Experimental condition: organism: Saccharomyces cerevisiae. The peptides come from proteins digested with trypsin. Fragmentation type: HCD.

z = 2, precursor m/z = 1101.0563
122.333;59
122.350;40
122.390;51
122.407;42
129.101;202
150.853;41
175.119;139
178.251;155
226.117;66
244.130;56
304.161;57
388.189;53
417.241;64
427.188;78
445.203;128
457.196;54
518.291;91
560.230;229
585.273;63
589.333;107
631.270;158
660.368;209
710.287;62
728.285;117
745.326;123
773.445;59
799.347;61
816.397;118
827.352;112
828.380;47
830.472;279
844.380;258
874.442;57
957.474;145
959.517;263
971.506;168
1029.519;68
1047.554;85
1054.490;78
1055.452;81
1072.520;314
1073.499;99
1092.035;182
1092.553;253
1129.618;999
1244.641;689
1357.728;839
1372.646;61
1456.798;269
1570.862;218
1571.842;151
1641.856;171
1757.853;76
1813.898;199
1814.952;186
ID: SGDKGDANVIDGLEGLAATIER - 99%
Monoisotopic mass: 2200.0972 Da
Mass error: +0.4 ppm
Explained intensity: 76%
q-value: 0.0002
Measured neutral mass: 2200.098 Da
Order taken from the database: S1-D3, G12-L13
Annotation: y1 175.119, internal-DK 244.130, y2 304.161, b4 388.189, y3 417.241, b5-H2O 427.188, b5 445.203, y4 518.291, b6 560.230, y5 589.333, b7 631.270, y6 660.368, b8-NH3 728.285, b8 745.326, y7 773.445, b9-NH3 827.352, y8 830.472, b9 844.380, b10 957.474, y9 959.517, y19^2 971.506, b11-H2O 1054.490, b11-NH3 1055.452, parent-H2O^2 1092.035, parent-NH3^2 1092.553, y11 1129.618, y12 1244.641, y13 1357.728, y14 1456.798, y15 1570.862, y16 1641.856, y18 1813.898